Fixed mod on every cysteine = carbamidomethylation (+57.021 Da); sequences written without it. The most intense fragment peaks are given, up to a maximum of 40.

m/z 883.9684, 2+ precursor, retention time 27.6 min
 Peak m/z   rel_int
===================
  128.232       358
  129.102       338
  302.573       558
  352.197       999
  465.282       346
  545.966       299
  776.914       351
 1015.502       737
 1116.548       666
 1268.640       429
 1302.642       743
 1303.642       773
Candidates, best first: {"ITHISVTPVSGEAEAQK": "90%"}
PTMs: none
Calculated monoisotopic mass: 1765.9210 Da
Backbone bonds with an ion: 5 of 16
Precursor neutral mass: 1765.922 Da
Stretches of unproven order: I1-T2, S5-V6, P8-K17
Fragment annotation: y1-H2O at 129.102, b3 at 352.197, b4 at 465.282, y15^2+ at 776.914, y10 at 1015.502, y11 at 1116.548, y13 at 1302.642, y13 isotope at 1303.642

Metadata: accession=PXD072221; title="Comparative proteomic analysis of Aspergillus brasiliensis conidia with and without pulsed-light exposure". The sample material stems from Aspergillus brasiliensis CBS 101740. Experimental condition: strain: CBS 101740; material: conidia; treatment: untreated control; dose: 0 J/cm2. The sample was digested using trypsin. MS instrument: Q Exactive HF.